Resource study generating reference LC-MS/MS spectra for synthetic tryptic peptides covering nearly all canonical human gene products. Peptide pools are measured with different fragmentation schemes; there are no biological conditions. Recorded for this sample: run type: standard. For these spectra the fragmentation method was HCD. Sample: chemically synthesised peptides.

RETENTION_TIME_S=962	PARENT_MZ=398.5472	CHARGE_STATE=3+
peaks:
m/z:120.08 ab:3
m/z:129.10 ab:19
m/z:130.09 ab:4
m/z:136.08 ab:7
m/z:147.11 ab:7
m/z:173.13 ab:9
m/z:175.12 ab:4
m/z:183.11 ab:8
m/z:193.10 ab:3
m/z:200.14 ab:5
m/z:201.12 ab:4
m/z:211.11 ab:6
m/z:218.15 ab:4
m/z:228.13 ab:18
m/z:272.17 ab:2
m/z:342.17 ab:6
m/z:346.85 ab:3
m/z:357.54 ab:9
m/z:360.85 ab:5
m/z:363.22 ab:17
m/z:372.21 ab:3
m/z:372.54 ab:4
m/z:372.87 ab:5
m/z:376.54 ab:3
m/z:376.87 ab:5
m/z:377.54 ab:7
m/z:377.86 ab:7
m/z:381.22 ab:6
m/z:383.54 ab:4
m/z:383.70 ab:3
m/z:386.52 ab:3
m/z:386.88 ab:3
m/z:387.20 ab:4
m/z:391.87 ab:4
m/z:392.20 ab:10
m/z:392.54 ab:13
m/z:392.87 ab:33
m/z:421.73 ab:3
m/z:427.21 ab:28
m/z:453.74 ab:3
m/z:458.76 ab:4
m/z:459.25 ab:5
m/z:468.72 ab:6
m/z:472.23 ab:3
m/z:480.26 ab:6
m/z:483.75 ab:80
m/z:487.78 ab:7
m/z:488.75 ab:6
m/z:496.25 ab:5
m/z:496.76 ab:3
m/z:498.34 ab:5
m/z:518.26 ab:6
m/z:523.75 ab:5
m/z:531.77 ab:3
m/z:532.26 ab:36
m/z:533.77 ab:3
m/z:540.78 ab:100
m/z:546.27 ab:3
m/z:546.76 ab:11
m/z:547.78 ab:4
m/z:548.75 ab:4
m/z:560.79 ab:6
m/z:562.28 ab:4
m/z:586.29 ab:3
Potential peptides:
#1 LNISRNDYAK (99%)
Explained intensity: 59% | Precursor neutral mass: 1192.620 Da | Order not fixed by the main ion series: R5-Y8
Marked peaks: 540.78: y9++ | 483.75: y8++ | 532.26: y9-NH3++ | 392.87: precursor-NH3+++ | 427.21: y7++ | 129.10: y1-H2O | 228.13: b2 | 136.08: immonium Y | 147.11: y1 | 211.11: b2-NH3 | 488.75: b8++ | 200.14: a2 | 218.15: y2 | 130.09: y1-NH3 | 201.12: y2-NH3 | 383.70: y6++ | 531.77: y9-H2O++